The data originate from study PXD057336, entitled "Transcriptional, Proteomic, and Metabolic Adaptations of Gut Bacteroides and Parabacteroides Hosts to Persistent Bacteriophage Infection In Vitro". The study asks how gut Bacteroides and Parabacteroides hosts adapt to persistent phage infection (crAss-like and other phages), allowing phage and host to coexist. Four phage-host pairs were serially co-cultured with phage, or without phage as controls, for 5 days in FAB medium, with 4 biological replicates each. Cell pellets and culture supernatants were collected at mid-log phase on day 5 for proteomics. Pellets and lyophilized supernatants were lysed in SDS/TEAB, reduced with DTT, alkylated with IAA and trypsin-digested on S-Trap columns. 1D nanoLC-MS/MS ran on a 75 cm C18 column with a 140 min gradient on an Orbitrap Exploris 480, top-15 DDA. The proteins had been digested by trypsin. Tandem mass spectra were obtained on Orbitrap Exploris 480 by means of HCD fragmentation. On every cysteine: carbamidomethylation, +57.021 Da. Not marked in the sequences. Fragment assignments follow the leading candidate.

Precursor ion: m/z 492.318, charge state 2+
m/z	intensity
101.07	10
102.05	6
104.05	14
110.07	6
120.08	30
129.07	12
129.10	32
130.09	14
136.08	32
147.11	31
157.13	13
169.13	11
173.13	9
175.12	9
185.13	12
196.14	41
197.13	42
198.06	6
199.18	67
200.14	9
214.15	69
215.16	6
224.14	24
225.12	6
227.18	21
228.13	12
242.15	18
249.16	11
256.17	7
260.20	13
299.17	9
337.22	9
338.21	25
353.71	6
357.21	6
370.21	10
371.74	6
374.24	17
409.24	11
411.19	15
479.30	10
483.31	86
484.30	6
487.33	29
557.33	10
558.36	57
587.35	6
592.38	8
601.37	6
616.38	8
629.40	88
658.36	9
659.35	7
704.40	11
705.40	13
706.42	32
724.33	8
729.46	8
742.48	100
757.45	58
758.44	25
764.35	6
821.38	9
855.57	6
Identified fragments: 147.11 is y1 +K, 260.20 is y2 +I, 374.24 is y3 +N, 487.33 is y4 +L, 558.36 is y5 +A, 629.40 is y6 +A, 742.48 is y7 +L, 371.74 is y7++, 855.57 is y8 +I, 242.15 is b2 +QI, 129.10 is y1-H2O, 130.09 is y1-NH3, 357.21 is y3-NH3, 224.14 is b2-H2O, 225.12 is b2-NH3, 337.22 is b3-H2O, 338.21 is b3-NH3, 409.24 is b4-NH3, 479.30 is b5-H2O, 592.38 is b6-H2O, 706.42 is b7-H2O, 101.07 is a1, 214.15 is a2, 483.31 is p-H2O++, 157.13 is internal LA-CO, 185.13 is internal LA, 199.18 is internal IL-CO, 200.14 is internal LN-CO, 227.18 is internal IL, 228.13 is internal LN, 256.17 is internal LAA, 299.17 is internal ALN, 370.21 is internal AALN
Ranking:
- QILAALNIK, confident, 99%
Modified residues: none | Chemical formula: C45H82N12O12 | Calculated monoisotopic mass: 982.6175 Da | Intensity explained: 66% | Bonds covered: 8 of 8 | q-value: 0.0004 | Neutral mass: 982.621 Da